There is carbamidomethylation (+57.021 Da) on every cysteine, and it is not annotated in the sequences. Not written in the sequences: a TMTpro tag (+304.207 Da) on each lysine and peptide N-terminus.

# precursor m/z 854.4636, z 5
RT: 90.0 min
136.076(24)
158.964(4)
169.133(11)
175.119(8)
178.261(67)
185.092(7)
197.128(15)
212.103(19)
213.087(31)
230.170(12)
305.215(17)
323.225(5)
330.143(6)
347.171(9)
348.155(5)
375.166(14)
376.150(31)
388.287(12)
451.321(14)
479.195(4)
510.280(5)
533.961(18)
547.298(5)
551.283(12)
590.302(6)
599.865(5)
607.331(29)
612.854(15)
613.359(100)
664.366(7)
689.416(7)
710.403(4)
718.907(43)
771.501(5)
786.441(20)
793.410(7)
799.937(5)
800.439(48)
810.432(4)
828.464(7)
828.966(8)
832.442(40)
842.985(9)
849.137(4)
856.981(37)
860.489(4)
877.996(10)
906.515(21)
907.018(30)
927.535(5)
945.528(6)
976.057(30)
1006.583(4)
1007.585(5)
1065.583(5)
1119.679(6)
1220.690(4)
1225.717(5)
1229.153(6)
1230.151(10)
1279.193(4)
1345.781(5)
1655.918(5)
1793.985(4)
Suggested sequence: MDLEKPNYIVPDYMPVVYDKLPQPPTHR
Reliability: 90%
Theoretical neutral mass: 4267.2995 Da
Share of listed intensity explained: 71%
Protein: Cytoplasmic dynein 1 heavy chain 1 (Dync1h1, Q9JHU4)
Taxon: Mus musculus
Order taken from the database: M1-D2, P6-N7, P11-M14, Y18-D19, P22-Q23, P25-H27
Identified fragments: 175.119: y1 +R, 510.280: y4 +PTH, 607.331: y5 +P, 832.442: y7 +PQ, 945.528: y8 +L, 689.416: y9++ +K, 1655.918: y11 +YD, 828.464: y11++, 877.996: y12++ +V, 927.535: y13++ +V, 976.057: y14++ +P, 1229.153: y18++, 551.283: b2 +MD, 664.366: b3 +L, 793.410: b4 +E, 1225.717: b5 +K, 613.359: b5++, 718.907: b7++ +PN, 800.439: b8++ +Y, 856.981: b9++ +I, 906.515: b10++ +V, 590.302: y5-NH3, 169.133: internal VP-CO, 185.092: internal PD-CO, 197.128: internal VP, 212.103: internal PN, 213.087: internal PD, 375.166: internal PNY, 376.150: internal PDY, 771.501: internal KLPQ, 1006.583: internal PVVYDK, 136.076: immonium Y, 305.215: whole tag, 828.966: y11++ M+1, 907.018: b10++ M+1, 1007.585: internal PVVYDK M+1

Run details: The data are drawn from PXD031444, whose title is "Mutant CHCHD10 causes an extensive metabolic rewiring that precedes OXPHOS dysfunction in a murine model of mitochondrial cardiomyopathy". Material from Mus musculus was analysed. The protein sample was treated with trypsin for digestion. Acquisition: HCD on Orbitrap Fusion Lumos.